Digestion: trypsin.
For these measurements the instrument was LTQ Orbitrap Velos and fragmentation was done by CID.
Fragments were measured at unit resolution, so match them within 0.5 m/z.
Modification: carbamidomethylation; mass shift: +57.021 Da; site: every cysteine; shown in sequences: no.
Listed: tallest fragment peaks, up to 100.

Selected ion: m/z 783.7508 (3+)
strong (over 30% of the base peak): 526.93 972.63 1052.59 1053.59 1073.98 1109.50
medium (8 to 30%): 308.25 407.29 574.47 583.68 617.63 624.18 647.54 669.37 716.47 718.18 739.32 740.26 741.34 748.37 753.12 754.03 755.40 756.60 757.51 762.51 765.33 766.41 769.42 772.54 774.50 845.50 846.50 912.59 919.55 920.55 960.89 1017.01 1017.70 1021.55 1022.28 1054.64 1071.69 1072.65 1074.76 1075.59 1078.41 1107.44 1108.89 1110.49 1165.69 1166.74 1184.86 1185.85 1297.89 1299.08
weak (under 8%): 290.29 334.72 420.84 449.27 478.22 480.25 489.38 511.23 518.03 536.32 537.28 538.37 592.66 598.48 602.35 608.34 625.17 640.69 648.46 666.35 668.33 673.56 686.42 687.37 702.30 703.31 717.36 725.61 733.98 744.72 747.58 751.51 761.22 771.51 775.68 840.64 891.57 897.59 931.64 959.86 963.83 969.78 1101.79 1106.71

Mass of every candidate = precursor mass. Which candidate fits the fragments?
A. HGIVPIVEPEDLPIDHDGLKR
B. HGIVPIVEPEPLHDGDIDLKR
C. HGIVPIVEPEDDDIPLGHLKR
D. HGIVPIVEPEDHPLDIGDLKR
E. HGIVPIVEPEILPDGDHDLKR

E: HGIVPIVEPEILPDGDHDLKR.

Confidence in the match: 99%
Annotated peaks:
290.29 → b3-H2O+
308.25 → b3+
334.72 → y5++
407.29 → b4+
526.93 → y9++
536.32 → b10++
574.47 → y10-H2O++
668.33 → y5+
716.47 → b7+
717.36 → b7+ isotope
753.12 → y13++
755.40 → b14++
766.41 → y6-NH3+
845.50 → b8+
846.50 → b8+ isotope
1021.55 → y18++
1052.59 → y9+
1053.59 → y9+ isotope
1071.69 → b10+
1078.41 → y19++
1106.71 → y20++
1165.69 → y10+
1297.89 → b12+
1299.08 → b12+ isotope